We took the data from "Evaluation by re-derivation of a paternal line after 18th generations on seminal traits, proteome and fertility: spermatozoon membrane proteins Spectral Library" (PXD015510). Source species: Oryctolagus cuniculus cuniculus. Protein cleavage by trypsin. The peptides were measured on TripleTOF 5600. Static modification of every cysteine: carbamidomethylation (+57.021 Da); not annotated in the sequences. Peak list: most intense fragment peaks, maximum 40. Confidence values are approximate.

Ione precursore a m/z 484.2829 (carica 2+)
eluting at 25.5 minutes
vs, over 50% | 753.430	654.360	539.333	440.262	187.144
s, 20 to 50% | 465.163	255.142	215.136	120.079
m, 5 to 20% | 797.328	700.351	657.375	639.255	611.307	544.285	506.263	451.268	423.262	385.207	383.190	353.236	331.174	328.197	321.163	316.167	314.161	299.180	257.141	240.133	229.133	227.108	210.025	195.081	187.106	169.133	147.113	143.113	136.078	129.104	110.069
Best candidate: TLVDVPAPR (confidence 99%)
Elemental formula: C43H74N12O13; Error: +1.5 ppm; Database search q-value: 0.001; Neutral mass: 966.551 Da; Order not fixed by the main ion series: T1-L2, P6-R9
Labelled peaks: y4 440.262; y5 539.333; y6 654.360; y7 753.430; a2 187.144